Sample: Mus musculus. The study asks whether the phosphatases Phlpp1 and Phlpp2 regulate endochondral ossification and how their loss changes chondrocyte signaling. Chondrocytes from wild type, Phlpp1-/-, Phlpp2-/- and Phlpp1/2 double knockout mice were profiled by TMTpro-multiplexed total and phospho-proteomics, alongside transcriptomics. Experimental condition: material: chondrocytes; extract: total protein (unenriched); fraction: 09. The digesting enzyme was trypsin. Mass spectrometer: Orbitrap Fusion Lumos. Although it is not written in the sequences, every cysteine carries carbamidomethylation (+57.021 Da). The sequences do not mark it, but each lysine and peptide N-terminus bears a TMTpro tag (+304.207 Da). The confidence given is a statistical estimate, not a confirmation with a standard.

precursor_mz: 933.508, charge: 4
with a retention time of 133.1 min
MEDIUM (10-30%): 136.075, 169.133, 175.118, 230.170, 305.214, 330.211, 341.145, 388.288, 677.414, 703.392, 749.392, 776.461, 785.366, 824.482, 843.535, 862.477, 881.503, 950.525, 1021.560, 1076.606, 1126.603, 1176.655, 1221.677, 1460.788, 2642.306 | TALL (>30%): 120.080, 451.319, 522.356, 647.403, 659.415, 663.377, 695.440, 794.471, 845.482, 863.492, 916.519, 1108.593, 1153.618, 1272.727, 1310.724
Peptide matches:
- SVGVFSSASLAVEYVDSLLPENPLQEPFK | strong
Formula: C159[13C]14H270N34[15N]4O52
Source protein: Methylsterol monooxygenase 1 (Msmo1, Q9CRA4)
Location: 6-34
Taxon: Mus musculus
Observed mass: 3730.003 Da
Order taken from the database: S1-V4, S7-S9, L10-A11, V12-Q25, P27-F28
Interpreted peaks: [(120.08, "immonium F"), (136.08, "immonium Y"), (305.21, "whole tag"), (341.15, "PEN internal"), (451.32, "y1"), (647.40, "b4"), (695.44, "y3"), (776.46, "b5-H2O"), (794.47, "b5"), (824.48, "y4"), (863.49, "b6-H2O"), (881.50, "b6"), (950.53, "b7-H2O"), (1021.56, "b8-H2O"), (1108.59, "b9-H2O"), (1126.60, "b9"), (1221.68, "b10-H2O"), (1310.72, "b11")]